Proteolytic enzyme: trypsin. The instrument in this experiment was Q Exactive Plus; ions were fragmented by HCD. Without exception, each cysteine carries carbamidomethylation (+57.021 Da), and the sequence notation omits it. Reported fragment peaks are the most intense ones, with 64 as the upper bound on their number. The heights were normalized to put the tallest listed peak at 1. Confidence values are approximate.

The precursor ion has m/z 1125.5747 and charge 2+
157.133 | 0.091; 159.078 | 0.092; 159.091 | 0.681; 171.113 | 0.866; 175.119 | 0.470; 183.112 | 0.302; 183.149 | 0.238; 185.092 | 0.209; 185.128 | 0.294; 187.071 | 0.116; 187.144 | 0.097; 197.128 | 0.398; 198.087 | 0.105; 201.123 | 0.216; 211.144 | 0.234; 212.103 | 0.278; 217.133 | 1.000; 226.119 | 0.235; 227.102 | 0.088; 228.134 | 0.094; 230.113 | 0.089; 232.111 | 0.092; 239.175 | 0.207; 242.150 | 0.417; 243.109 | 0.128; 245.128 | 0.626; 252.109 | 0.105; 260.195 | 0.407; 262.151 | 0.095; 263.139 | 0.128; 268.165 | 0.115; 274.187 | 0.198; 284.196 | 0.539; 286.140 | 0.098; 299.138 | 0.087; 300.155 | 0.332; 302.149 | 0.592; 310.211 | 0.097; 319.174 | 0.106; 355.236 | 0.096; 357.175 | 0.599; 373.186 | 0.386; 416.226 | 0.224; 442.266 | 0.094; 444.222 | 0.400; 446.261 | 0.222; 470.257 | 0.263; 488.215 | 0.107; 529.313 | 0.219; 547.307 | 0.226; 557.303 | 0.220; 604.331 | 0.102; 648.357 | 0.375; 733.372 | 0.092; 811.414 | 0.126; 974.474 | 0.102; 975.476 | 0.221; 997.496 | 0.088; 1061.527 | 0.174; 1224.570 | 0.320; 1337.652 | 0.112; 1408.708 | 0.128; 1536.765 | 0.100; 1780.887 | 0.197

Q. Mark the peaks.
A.
- 171.113: b(2)
- 242.150: internal GLA
- 260.195: y(2)
- 284.196: b(3)
- 300.155: internal LAD
- 302.149: internal PFG
- 355.236: b(4)
- 357.175: internal GLAD
- 373.186: internal PFGA
- 442.266: a(5)
- 444.222: internal PFGAA
- 446.261: y(4)
- 470.257: b(5)
- 547.307: y(5)
- 557.303: internal PFGAAL
- 648.357: y(6)
- 811.414: y(7)
- 974.474: y(8)
- 975.476: y(18)-NH3(2+)
- 1061.527: y(9)
- 1224.570: y(10)
- 1337.652: y(11)
- 1408.708: y(12)
- 1536.765: y(14)
- 1780.887: y(16)

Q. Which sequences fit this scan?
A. IGLADPFGAALYSYYTTGELK (near certain, 99%)